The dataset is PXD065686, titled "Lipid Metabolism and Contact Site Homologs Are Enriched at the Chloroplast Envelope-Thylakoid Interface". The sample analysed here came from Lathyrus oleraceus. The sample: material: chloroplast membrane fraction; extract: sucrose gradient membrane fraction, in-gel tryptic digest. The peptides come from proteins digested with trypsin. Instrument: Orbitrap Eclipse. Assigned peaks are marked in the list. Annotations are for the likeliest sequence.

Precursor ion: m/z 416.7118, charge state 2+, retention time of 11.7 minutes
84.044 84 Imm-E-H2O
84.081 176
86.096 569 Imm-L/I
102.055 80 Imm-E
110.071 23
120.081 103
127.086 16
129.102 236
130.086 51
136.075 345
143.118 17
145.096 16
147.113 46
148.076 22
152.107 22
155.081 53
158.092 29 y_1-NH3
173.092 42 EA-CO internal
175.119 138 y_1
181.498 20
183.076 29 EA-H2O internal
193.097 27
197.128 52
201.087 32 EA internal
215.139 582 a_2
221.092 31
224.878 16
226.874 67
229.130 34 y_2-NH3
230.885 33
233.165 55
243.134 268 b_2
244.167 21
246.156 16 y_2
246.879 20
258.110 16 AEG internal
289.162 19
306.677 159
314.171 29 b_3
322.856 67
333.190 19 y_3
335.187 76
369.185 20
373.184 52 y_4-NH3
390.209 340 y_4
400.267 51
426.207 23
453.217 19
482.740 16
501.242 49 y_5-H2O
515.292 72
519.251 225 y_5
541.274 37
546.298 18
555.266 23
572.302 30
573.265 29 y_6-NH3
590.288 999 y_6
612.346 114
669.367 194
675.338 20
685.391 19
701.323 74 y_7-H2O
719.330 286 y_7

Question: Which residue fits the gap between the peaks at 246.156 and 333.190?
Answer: The gap equals 87.034 and corresponds to serine (S), which has a residue mass of 87.032.

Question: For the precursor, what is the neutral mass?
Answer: In daltons, 831.409, from (m/z − 1.00728) × 2.

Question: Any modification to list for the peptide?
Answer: No, nothing to report.

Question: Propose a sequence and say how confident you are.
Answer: LEAEGSAR, near certain, 99%

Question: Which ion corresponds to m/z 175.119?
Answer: That peak, m/z 175.119, is y_1: the last residue (R), charge 1+.

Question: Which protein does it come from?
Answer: SLH domain-containing protein (KIW84_022914, A0A9D4YFH8, Pisum sativum), residues 356 to 363.

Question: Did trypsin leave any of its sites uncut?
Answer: None were missed.

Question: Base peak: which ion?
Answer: m/z 590.288 is due to y_6, that is, the last 6 residues (AEGSAR), charge 1+.